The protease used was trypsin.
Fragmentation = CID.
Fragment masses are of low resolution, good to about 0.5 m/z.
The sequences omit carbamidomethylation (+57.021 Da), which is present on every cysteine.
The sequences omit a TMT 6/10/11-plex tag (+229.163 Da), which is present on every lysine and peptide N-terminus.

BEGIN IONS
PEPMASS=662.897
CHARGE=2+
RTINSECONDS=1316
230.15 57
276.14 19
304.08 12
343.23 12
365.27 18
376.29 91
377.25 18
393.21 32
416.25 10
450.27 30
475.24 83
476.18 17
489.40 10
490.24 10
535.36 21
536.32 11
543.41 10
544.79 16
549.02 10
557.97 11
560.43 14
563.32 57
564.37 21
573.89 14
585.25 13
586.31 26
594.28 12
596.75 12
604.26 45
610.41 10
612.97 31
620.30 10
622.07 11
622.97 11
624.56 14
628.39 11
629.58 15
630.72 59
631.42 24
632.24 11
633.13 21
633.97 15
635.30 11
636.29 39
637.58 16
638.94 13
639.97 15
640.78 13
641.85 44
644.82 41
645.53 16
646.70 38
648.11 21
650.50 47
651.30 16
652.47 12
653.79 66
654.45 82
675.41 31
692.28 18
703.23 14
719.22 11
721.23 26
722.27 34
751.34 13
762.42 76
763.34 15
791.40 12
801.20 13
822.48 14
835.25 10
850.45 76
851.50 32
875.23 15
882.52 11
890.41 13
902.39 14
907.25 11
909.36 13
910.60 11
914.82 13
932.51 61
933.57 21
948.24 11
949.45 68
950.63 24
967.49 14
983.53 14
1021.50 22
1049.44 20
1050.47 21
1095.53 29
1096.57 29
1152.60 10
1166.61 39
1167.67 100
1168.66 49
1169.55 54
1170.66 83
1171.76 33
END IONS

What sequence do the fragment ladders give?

Since the precursor at m/z 662.897 has charge 2+, its neutral mass is 1323.779 Da.

y series, C-terminal residue first, counted from water plus a proton (19.018):
y1 376.29: +357.27 = K(+229.16)
y2 475.24: +98.95 = V
y3 604.26: +129.02 = E
y4 675.41: +71.15 = A
y5 762.42: +87.01 = S
y7 932.51: +170.09 = a mass that would fit A + V, or G + L/I
Interval from the last y ion to the full peptide (MH+): 392.28 = Y with the terminal +229.16

Series: b; read from: N-terminus; start: a proton (1.007):
b1 393.21: +392.20 = Y with the terminal +229.16
b2 450.27: +57.06 = G
b3 563.32: +113.05 = L/I
b? 850.45: +287.13 = a mass that would fit M + R, or T + W
b? 949.45: +99.00 = V
Going from the last b ion to the whole peptide (MH+ minus water): 357.33 = K(+229.16)

The matching peptide is YGLSAEVK; 1323.780 Da is its calculated mass. The steps do not tell L from I, so the letters chosen there are not shown by the ladders.

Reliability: very high, 99%
Labelled peaks: {"365.27": "a1", "376.29": "y1", "377.25": "y1 M+1", "393.21": "b1", "450.27": "b2", "475.24": "y2", "476.18": "y2 M+1", "535.36": "a3", "563.32": "b3", "564.37": "b3 M+1", "586.31": "y3-H2O", "604.26": "y3", "653.79": "precursor-H2O²⁺", "675.41": "y4", "762.42": "y5", "763.34": "y5 M+1", "850.45": "b6", "851.50": "b6 M+1", "932.51": "y7", "933.57": "y7 M+1", "949.45": "b7", "950.63": "b7 M+1"}